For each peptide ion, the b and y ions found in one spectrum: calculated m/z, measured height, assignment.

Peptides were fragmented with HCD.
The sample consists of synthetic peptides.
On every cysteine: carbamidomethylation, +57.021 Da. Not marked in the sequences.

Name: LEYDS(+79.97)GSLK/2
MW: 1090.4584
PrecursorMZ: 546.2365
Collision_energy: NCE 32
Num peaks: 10
147.113 49 y1+
243.134 100 b2+
260.197 14 y2+
347.229 11 y3+
404.250 30 y4+
425.173 10 y7++
571.249 23 y5+
686.276 13 y6+
849.339 86 y7+
978.382 18 y8+

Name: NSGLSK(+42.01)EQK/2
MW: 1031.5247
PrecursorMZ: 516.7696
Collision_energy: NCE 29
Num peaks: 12
147.113 37 y1+
202.082 54 b2+
259.104 25 b3+
275.171 14 y2+
387.721 5 y6++
404.214 9 y3+
459.748 22 y8++
574.320 16 y4+
661.352 100 y5+
774.436 22 y6+
831.457 91 y7+
918.489 16 y8+

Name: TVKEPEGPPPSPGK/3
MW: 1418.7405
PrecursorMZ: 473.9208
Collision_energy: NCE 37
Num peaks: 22
147.113 8 y1+
201.123 11 b2+
204.134 11 y2+
243.140 1 y5++
278.160 1 b5++
291.666 15 y6++
301.187 70 y3+
329.218 3 b3+
340.192 9 y7++
371.193 1 b7++
388.219 15 y4+
458.261 21 b4+
481.751 3 y10++
485.272 33 y5+
555.314 3 b5+
582.325 100 y6+
610.320 2 y12++
679.377 10 y7+
736.399 11 y8+
741.378 14 b7+
865.441 2 y9+
962.494 6 y10+

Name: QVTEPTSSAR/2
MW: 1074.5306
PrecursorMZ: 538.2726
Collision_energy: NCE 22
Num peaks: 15
175.119 1 y1+
228.134 24 b2+
246.156 1 y2+
309.664 18 y6++
329.182 3 b3+
333.188 3 y3+
374.185 3 y7++
420.220 5 y4+
424.709 7 y8++
458.225 8 b4+
521.268 6 y5+
618.321 100 y6+
747.363 11 y7+
848.411 56 y8+
947.479 2 y9+

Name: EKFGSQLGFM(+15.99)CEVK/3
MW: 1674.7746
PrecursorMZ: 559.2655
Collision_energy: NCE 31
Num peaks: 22
147.113 24 y1+
246.181 19 y2+
258.145 5 b2+
268.131 1 y4++
339.166 4 b6++
341.649 7 y5++
375.224 4 y3+
405.213 5 b3+
415.183 18 y6++
424.219 1 b8++
443.694 10 y7++
462.235 3 b4+
500.236 10 y8++
535.254 35 y4+
677.325 29 b6+
682.290 53 y5+
773.873 2 y13++
790.409 3 b7+
829.358 34 y6+
847.431 5 b8+
886.380 100 y7+
999.464 15 y8+

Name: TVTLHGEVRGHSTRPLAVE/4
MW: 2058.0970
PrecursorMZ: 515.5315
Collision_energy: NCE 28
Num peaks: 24
148.060 53 y1+
201.123 18 b2+
247.129 7 y2+
302.171 4 b3+
484.264 1 y13+++
505.275 3 y9++
511.274 6 b14+++
543.625 1 b15+++
548.957 48 y15+++
552.314 2 b5+
581.320 5 b16+++
586.652 8 y16+++
594.318 2 b11++
604.999 95 b17+++
609.336 1 b6+
620.334 100 y17+++
638.022 75 b18+++
653.357 12 y18+++
661.370 3 y12++
725.892 2 y13++
738.378 2 b7+
754.402 18 y14++
822.932 10 y15++
906.995 8 b17++

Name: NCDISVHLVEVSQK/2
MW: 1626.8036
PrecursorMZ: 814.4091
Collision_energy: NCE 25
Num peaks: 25
147.113 18 y1+
275.081 56 b2+
275.171 13 y2+
362.203 55 y3+
390.108 79 b3+
461.272 38 y4+
503.192 44 b4+
584.277 9 b10++
590.224 16 b5+
590.314 35 y5+
619.859 24 y11++
633.811 5 b11++
677.372 26 y12++
689.383 31 y6+
741.356 3 b13++
757.388 36 y13++
802.467 36 y7+
826.351 33 b7+
939.526 95 y8+
1125.626 100 y10+
1167.546 33 b10+
1238.710 26 y11+
1266.615 46 b11+
1353.737 36 y12+
1481.705 4 b13+

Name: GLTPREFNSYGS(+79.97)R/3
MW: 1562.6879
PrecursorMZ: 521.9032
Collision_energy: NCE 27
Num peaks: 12
171.113 66 b2+
175.119 13 y1+
272.160 39 b3+
399.139 12 y3+
562.202 19 y4+
646.775 100 y10++
649.234 11 y5+
654.357 5 b6+
697.298 77 y11++
801.425 7 b7+
915.468 5 b8+
1002.500 8 b9+

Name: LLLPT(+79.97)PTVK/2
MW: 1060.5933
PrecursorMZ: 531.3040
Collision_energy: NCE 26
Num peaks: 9
147.113 2 y1+
227.175 100 b2+
340.259 15 b3+
361.678 21 y6++
418.220 45 y7++
444.282 17 y4+
722.348 96 y6+
835.432 57 y7+
948.517 8 y8+

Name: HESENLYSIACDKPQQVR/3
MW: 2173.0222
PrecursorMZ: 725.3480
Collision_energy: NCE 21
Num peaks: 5
267.109 80 b2+
378.230 40 y6++
627.357 40 y5+
954.468 100 y16++
1018.989 60 y17++

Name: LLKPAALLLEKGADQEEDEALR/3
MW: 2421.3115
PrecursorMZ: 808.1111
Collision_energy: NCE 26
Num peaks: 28
175.119 1 y1+
227.175 5 b2+
355.270 4 b3+
488.283 3 y4+
594.397 2 b6+
603.310 2 y5+
680.821 3 y12++
707.481 2 b7+
717.440 4 b14++
732.352 2 y6+
745.342 2 y13++
801.884 3 y14++
820.565 1 b8+
858.426 3 y15++
861.395 2 y7+
914.968 3 y16++
950.487 3 y17++
968.025 2 b18++
986.005 3 y18++
989.453 6 y8+
1034.531 100 y19++
1062.692 2 b10+
1098.579 9 y20++
1104.480 2 y9+
1175.517 2 y10+
1232.539 8 y11+
1360.634 2 y12+
1489.677 2 y13+

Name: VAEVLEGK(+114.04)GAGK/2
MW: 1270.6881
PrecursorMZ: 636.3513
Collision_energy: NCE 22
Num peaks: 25
147.113 8 y1+
171.113 33 b2+
204.134 24 y2+
275.171 7 y3+
300.155 69 b3+
332.193 27 y4+
399.224 48 b4+
437.243 4 y8++
486.777 11 y9++
512.308 32 b5+
551.299 63 y10++
574.331 10 y5+
586.817 35 y11++
631.352 88 y6+
641.350 30 b6+
698.372 5 b7+
760.395 81 y7+
873.479 100 y8+
940.510 14 b8+
972.547 36 y9+
997.531 5 b9+
1068.568 16 b10+
1101.590 22 y10+
1125.590 6 b11+
1172.627 4 y11+

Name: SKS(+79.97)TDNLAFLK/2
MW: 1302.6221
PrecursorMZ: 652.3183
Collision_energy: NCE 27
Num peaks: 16
147.113 45 y1+
216.134 100 b2+
260.197 33 y2+
383.133 7 b3+
407.265 23 y3+
478.302 18 y4+
591.386 8 y5+
599.207 7 b5+
608.802 9 y10++
705.429 20 y6+
820.456 11 y7+
897.371 9 b8+
921.504 38 y8+
1044.440 14 b9+
1088.502 42 y9+
1157.524 9 b10+